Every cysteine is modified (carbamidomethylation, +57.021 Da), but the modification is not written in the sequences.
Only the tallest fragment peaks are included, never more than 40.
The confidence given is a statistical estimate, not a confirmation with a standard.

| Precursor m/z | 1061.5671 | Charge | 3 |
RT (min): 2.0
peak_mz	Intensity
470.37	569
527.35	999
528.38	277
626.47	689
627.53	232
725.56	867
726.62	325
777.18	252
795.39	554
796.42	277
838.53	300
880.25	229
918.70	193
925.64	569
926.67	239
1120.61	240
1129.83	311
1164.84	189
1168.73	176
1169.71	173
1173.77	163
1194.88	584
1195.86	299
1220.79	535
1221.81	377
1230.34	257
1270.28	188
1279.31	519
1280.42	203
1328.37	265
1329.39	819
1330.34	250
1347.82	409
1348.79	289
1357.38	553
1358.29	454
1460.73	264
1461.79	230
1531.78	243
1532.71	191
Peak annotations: [(470.37, "y4"), (527.35, "y5"), (528.38, "y5 iso1"), (626.47, "y6"), (627.53, "y6 iso1"), (725.56, "y7"), (726.62, "y7 iso1"), (795.39, "b7"), (796.42, "b7 iso1"), (838.53, "y8"), (880.25, "b16(2+)"), (918.70, "y18(2+)"), (925.64, "y9"), (926.67, "y9 iso1"), (1120.61, "b10 or b21-H2O(2+)"), (1129.83, "b21(2+)"), (1168.73, "y12"), (1194.88, "y23(2+)"), (1220.79, "b23-H2O(2+)"), (1270.28, "b24-H2O(2+)"), (1279.31, "b24(2+)"), (1347.82, "b12"), (1348.79, "b12 iso1"), (1357.38, "b26(2+)"), (1460.73, "b13"), (1461.79, "b13 iso1"), (1531.78, "b14"), (1532.71, "b14 iso1")]
Possible peptides:
* IYDTSSQPLDQVLAQVQQDGASIVVGPLLK - 0.90
Mods: none; Formula: C141H232N36O47; Precursor mass error: -2.4 ppm; Matched intensity: 75%; Precursor neutral mass: 3181.679 Da; Stretches of unproven order: I1-Q7, P8-V12, Q15-V16, D19-A21, P27-K30

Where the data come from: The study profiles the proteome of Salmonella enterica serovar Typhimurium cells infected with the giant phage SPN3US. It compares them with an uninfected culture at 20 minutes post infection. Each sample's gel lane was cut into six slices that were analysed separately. The proteins had been digested by trypsin. Acquired on LTQ Orbitrap Velos. Expect fragment mass errors of up to 0.5 m/z.